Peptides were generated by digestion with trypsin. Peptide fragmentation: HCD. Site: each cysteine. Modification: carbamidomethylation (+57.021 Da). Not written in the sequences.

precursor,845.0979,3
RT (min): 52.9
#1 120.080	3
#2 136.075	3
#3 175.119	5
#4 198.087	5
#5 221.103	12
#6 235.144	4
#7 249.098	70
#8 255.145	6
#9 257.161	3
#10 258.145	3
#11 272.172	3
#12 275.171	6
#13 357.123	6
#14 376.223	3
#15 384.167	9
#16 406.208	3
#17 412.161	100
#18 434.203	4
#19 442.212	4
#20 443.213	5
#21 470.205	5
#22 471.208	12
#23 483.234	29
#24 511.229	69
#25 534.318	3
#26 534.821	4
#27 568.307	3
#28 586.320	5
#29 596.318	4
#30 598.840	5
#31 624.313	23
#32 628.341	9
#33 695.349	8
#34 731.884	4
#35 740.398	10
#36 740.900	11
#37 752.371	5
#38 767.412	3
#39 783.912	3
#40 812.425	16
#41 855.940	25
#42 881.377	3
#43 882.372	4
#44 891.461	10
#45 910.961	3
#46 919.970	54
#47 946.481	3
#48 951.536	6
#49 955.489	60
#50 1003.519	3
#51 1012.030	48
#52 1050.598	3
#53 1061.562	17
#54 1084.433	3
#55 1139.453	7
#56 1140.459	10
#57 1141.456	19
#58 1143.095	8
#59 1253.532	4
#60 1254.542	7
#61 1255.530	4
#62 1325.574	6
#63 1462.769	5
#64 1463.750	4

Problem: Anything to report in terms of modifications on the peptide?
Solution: Yes, specifically cyclisation to pyroglutamate on the N-terminus.

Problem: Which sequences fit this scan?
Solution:
* [-17.0265]-QHYVLAGASGSPGEEVAIRPSTAPR, probability 0.99

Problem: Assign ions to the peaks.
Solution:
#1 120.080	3 n/a
#2 136.075	3 imm Y
#3 175.119	5 y1+
#4 198.087	5 n/a
#5 221.103	12 a2+
#6 235.144	4 n/a
#7 249.098	70 b2+
#8 255.145	6 y2-NH3+
#9 257.161	3 n/a
#10 258.145	3 n/a
#11 272.172	3 y2+
#12 275.171	6 n/a
#13 357.123	6 n/a
#14 376.223	3 internal YVL
#15 384.167	9 a3+
#16 406.208	3 n/a
#17 412.161	100 b3+
#18 434.203	4 n/a
#19 442.212	4 n/a
#20 443.213	5 n/a
#21 470.205	5 n/a
#22 471.208	12 n/a
#23 483.234	29 a4+
#24 511.229	69 b4+
#25 534.318	3 y10++
#26 534.821	4 y10++ isotope
#27 568.307	3 n/a
#28 586.320	5 n/a
#29 596.318	4 a5+
#30 598.840	5 y11++
#31 624.313	23 b5+
#32 628.341	9 y6+
#33 695.349	8 b6+
#34 731.884	4 y14-NH3++
#35 740.398	10 y14++
#36 740.900	11 y14++ isotope
#37 752.371	5 b7+
#38 767.412	3 y7-NH3+
#39 783.912	3 y15++
#40 812.425	16 y16++
#41 855.940	25 y17++
#42 881.377	3 n/a
#43 882.372	4 n/a
#44 891.461	10 y18++
#45 910.961	3 y19-H2O++
#46 919.970	54 y19++
#47 946.481	3 y20-H2O++
#48 951.536	6 y9-NH3+
#49 955.489	60 y20++
#50 1003.519	3 y21-NH3++
#51 1012.030	48 y21++
#52 1050.598	3 y10-NH3+
#53 1061.562	17 y22++
#54 1084.433	3 n/a
#55 1139.453	7 n/a
#56 1140.459	10 n/a
#57 1141.456	19 n/a
#58 1143.095	8 y23++
#59 1253.532	4 n/a
#60 1254.542	7 n/a
#61 1255.530	4 n/a
#62 1325.574	6 n/a
#63 1462.769	5 y14-NH3+
#64 1463.750	4 n/a

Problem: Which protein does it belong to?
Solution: Huntingtin-interacting protein 1-related protein (HIP1R, O75146), residues 1007 to 1031.

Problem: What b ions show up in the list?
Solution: b2, b3, b4, b5, b6 and b7.